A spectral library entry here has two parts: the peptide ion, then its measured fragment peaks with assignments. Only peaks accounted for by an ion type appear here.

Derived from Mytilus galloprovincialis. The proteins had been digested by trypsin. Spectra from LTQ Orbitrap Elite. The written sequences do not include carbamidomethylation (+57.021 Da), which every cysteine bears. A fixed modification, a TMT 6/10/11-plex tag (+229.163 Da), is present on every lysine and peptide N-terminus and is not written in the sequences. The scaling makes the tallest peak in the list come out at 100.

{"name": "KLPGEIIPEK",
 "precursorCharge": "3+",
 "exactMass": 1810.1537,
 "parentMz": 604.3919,
 "data": [[230.171, 46, "cleaved tag"], [284.125, 6, "PGE internal"], [376.276, 21, "y1"], [397.210, 5, "LPGE internal"], [487.309, 3, "y2-H2O"], [505.319, 10, "y2"], [548.864, 3, "b6++"], [587.429, 13, "b1"], [602.373, 100, "y3"], [672.522, 4, "a2"], [700.513, 12, "b2"], [715.453, 17, "y4"], [955.632, 9, "a5"], [983.632, 48, "b5"], [1096.720, 14, "b6"], [1111.654, 14, "y8"], [1209.791, 7, "b7"]]}
Estimated probability: 0.99

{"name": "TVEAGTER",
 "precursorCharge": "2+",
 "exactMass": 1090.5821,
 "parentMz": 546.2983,
 "data": [[102.055, 11, "immonium E"], [112.087, 10, "immonium R-NH3"], [158.092, 23, "y1-NH3"], [175.119, 100, "y1"], [230.170, 79, "cleaved tag"], [287.134, 8, "y2-NH3"], [303.223, 9, "a1"], [304.161, 5, "y2"], [331.218, 25, "b1"], [402.290, 7, "a2"], [430.285, 16, "b2"], [462.231, 6, "y4"], [533.267, 34, "y5"], [559.329, 43, "b3"], [602.370, 7, "a4"], [630.364, 23, "b4"], [662.310, 11, "y6"], [687.384, 33, "b5"], [760.436, 14, "a6"], [761.383, 15, "y7"], [770.421, 14, "b6-H2O"], [788.433, 18, "b6"]]}
Estimated probability: 0.99